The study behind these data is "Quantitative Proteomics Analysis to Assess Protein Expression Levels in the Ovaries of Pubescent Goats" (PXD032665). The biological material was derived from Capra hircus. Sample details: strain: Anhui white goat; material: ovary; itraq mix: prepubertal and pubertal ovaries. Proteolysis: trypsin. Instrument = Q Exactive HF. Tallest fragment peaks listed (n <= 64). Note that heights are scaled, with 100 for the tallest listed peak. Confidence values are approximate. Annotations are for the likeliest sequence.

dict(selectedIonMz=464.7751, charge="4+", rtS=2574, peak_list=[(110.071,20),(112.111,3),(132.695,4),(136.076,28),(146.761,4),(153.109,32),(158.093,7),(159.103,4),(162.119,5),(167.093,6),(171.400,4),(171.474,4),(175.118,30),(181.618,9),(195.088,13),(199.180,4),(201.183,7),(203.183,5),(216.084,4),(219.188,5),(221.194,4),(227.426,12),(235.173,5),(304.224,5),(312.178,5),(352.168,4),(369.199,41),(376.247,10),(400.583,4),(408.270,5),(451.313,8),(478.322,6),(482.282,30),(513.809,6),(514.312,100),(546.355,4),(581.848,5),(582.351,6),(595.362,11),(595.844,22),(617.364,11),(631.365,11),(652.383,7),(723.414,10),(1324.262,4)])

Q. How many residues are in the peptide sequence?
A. Number of residues: 14.

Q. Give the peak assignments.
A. 175.118 = y1, 312.178 = y2, 369.199 = y3, 482.282 = y4, 595.362 = y5, 376.247 = b1, 546.355 = b3, 408.270 = b5²⁺, 514.312 = b7²⁺, 595.844 = b8²⁺, 631.365 = b9²⁺, 158.093 = y1-NH3, 352.168 = y3-NH3, 167.093 = int(GH-CO), 195.088 = int(GH), 110.071 = imm(H), 136.076 = imm(Y)

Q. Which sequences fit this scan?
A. [+304.2054]-AGLLRPDYALLGHR - confident, 99%